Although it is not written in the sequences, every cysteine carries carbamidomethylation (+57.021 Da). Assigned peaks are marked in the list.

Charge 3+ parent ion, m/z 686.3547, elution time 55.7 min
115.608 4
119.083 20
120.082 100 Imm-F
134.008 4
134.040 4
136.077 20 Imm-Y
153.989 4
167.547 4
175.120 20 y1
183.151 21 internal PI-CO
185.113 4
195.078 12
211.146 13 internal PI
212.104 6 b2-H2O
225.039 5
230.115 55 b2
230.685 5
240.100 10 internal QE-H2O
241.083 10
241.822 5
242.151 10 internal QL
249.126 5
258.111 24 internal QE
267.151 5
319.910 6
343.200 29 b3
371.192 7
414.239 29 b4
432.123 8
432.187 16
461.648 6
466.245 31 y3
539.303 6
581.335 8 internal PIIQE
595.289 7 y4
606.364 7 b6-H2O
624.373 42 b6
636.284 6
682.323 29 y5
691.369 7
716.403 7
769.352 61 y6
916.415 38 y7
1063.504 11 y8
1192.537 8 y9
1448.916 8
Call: TQLAPIIQEFFSSEQYR (high)
Mods: none; Calculated monoisotopic mass: 2056.0266 Da; Taxon: Homo sapiens; Observed mass: 2056.042 Da; Order taken from the database: T1-Q2, P5-I6, I7-Q8, Q15-Y16

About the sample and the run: The biological material was derived from Homo sapiens. MS2 fragmentation method: HCD.